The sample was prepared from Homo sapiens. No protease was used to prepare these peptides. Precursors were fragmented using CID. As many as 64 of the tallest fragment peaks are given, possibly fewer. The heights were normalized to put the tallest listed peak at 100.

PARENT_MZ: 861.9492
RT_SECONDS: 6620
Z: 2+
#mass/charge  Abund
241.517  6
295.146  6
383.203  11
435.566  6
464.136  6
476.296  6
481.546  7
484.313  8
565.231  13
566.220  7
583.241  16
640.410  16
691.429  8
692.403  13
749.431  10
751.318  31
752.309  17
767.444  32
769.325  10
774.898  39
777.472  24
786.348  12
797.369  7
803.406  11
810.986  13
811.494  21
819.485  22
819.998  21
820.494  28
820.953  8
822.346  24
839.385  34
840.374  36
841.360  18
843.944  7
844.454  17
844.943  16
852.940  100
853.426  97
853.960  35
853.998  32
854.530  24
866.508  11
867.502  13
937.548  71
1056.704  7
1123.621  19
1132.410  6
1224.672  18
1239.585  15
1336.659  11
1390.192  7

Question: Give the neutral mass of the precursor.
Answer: 1721.884 Da, which is the difference m/z − 1.00728 multiplied by 2.

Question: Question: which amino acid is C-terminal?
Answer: V, that is, valine.

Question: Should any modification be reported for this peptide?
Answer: No, none to report.

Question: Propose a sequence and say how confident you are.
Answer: QGGQQTWAPERPLVGV 0.99

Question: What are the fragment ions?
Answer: 852.940 [prec-18(2+)] | 853.426 [prec-17(2+)] | 937.548 [y9] | 774.898 [b14(2+)] | 840.374 [b8-17] | 839.385 [b8-18] | 1123.621 [y10] | 1224.672 [y11] | 640.410 [y6] | 583.241 [b6-17] | 1239.585 [b11] | 692.403 [internal-PERPLV] | 786.348 [b7] | 803.406 [b15(2+)] | 383.203 [internal-PER] | 866.508 [y8] | 1336.659 [b12] | 769.325 [b7-17] | 484.313 [y5]

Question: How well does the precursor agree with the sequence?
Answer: Calculated m/z: 861.9497; error: -0.6 ppm.